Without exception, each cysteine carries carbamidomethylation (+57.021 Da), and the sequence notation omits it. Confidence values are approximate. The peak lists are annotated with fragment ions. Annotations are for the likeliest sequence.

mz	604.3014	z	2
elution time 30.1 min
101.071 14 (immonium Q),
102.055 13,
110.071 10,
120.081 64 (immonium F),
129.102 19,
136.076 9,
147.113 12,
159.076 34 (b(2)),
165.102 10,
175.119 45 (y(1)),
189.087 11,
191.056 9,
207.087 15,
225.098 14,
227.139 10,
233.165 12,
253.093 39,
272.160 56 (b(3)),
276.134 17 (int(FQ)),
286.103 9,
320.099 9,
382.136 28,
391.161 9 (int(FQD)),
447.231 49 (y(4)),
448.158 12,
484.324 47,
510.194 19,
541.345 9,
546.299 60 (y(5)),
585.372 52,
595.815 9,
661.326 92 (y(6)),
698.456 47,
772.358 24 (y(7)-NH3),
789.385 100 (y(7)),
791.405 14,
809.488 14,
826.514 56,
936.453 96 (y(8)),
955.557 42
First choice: TGLFQDVGSQR
Probability: 0.90
Modifications: none
Chemical formula: C51H82N16O18
Error: -9.1 ppm
Matched intensity: 55%
Protein's organism: Mus musculus

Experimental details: organism=Mus musculus. Conditions of this sample: material: blood plasma. The peptides come from proteins digested with trypsin. Fragmented using HCD.